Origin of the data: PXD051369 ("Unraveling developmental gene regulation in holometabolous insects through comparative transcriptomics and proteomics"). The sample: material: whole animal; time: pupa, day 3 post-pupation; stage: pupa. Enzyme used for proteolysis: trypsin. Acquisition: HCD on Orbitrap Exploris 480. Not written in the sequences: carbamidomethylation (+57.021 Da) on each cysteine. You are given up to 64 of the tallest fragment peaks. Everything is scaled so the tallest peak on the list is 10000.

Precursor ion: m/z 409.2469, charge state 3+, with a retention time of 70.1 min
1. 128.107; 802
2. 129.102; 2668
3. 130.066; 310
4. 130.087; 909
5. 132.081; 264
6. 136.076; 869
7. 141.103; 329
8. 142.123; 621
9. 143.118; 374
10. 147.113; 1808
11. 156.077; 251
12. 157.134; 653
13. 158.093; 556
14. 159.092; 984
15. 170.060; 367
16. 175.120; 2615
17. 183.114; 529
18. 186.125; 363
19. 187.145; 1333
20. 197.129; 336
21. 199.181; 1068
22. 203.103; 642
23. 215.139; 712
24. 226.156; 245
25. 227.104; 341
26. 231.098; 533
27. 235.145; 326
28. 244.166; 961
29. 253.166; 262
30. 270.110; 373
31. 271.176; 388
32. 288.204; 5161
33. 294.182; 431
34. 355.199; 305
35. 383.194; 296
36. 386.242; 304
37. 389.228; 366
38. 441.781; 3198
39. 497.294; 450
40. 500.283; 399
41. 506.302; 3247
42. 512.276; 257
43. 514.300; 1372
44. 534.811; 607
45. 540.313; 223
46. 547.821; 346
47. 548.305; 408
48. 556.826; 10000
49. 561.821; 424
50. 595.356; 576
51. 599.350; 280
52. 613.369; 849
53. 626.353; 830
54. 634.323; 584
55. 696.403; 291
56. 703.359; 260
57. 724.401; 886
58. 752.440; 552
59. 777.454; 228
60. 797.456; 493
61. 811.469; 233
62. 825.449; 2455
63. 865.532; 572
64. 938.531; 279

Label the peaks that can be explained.
175.120  y1+ +R
288.204  y2+ +I
514.300  y4+ +PE
441.781  y7++ +LRV
506.302  y8++ +E
556.826  y9++ +T
215.139  b2+ +IT
613.369  b5+ +ELR
938.531  b8+ +VPE
158.093  y1-NH3+
271.176  y2-NH3+
752.440  y6-NH3+
865.532  y7-NH3+
497.294  y8-H2O++
547.821  y9-H2O++
197.129  b2-H2O+
595.356  b5-H2O+
187.145  a2+
203.103  int(TE-CO)
227.104  int(PE)
231.098  int(TE)
500.283  int(TELR)

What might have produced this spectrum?
ITELRVPEIR (confident, 99%)

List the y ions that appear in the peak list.
y1, y2, y4, y7, y8 and y9.

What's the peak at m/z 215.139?
What appears at m/z 215.139 is b2+, namely the first 2 residues (IT), charge 1+.

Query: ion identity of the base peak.
m/z 556.826 corresponds to y9++, i.e. the last 9 residues (TELRVPEIR), charge 2+.

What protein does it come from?
Inter-alpha-trypsin inhibitor heavy chain H4-like (A0A8R2HM57), residues 209 to 218; it is shared, with other genes numbering 3.